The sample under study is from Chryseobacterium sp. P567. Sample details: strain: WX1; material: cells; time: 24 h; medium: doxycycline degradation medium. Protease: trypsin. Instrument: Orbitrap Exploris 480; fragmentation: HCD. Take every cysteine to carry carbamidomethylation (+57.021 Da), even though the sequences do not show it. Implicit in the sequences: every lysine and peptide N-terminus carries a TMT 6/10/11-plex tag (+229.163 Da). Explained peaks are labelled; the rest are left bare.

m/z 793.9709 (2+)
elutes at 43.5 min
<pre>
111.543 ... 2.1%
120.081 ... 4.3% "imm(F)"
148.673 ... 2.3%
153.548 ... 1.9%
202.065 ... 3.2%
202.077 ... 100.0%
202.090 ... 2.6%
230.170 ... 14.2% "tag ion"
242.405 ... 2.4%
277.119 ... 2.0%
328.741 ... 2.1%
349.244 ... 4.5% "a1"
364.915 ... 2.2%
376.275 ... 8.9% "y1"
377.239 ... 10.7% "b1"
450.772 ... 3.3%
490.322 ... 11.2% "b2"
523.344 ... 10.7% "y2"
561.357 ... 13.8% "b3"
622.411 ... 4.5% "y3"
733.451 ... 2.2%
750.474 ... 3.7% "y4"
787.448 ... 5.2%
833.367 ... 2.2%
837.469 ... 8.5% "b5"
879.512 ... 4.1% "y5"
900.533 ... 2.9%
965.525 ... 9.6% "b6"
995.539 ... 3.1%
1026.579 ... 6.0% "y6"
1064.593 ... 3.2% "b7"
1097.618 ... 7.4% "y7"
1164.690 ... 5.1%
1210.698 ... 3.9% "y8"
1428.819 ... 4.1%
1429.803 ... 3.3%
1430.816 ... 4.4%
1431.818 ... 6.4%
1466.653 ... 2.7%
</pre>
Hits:
* FLAFEQVFK [99%]
Mods: only the fixed ones; Molecular formula: C73[13C]8H121N13[15N]2O17; Matched intensity: 44%; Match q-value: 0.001; Residues whose order the peaks leave open: none